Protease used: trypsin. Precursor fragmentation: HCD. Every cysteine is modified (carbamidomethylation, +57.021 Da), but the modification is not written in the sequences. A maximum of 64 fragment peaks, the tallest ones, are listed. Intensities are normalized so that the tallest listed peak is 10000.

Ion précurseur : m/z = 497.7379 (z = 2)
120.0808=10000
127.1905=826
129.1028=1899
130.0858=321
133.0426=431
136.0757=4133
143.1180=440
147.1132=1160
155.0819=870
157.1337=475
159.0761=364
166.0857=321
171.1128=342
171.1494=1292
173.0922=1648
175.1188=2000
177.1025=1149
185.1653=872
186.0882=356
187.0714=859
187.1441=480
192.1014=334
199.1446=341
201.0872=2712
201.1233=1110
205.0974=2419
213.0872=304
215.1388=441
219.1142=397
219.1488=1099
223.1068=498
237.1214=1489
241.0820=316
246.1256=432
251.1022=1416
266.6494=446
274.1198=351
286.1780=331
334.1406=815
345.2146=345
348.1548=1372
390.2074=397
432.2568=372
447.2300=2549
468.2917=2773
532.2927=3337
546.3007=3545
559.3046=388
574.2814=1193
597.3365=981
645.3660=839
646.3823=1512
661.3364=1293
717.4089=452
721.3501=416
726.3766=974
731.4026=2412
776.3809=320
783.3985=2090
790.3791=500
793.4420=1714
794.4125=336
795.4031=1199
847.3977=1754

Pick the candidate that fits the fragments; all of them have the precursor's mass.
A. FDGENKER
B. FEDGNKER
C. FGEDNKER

It's C: FGEDNKER.

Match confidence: 90%
Interpreted peaks:
immonium F: 120.0808
y(1): 175.1188
a(2): 177.1025
b(2): 205.0974
b(3): 334.1406
y(3): 432.2568
y(4): 546.3007
y(5): 661.3364
y(6): 790.3791
y(7): 847.3977